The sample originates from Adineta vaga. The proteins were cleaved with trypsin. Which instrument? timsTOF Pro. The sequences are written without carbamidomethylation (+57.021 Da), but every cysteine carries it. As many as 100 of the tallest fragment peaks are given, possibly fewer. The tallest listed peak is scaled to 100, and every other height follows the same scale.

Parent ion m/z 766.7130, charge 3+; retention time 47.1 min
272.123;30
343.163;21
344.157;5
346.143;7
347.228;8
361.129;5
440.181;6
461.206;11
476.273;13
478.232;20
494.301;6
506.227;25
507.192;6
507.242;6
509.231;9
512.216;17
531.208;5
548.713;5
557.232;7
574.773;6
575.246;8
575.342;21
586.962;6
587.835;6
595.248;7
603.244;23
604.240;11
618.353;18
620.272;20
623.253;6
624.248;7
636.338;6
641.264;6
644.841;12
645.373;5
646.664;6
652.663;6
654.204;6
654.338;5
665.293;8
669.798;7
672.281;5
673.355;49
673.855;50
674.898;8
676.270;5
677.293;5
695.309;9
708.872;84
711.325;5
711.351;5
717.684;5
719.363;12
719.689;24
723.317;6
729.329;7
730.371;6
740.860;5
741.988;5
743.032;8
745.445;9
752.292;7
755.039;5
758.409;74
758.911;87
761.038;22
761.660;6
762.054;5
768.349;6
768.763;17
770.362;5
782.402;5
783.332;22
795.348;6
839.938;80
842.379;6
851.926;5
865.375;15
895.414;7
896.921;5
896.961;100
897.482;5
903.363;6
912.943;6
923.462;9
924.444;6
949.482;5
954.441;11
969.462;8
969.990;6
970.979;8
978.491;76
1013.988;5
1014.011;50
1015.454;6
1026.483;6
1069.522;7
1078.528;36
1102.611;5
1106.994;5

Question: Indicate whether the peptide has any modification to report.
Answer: No, none to report.

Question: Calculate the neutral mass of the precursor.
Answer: With 1.00728 as the proton mass, (m/z − 1.00728) × 3 = 2297.117 Da.

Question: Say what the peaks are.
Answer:
347.228 y3
476.273 y4
575.342 y5
745.445 y7
644.841 y13²⁺
673.355 y14²⁺
708.872 y15²⁺
758.409 y16²⁺
839.938 y17²⁺
896.961 y18²⁺
978.491 y19²⁺
1014.011 y20²⁺
1078.528 y21²⁺
743.032 y22³⁺
272.123 b3
343.163 b4
506.227 b5
620.272 b6
783.332 b7
636.338 y13-NH3²⁺
969.990 y19-NH3²⁺
1069.522 y21-H2O²⁺
603.244 b6-NH3
865.375 b8-NH3
768.349 b16-H2O²⁺
478.232 a5
761.038 prec-NH3³⁺
512.216 int AYNY
673.855 y14²⁺+i
758.911 y16²⁺+i

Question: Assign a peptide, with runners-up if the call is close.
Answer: AAEAYNYVAGGDGEGKGLVETVK, probability 0.99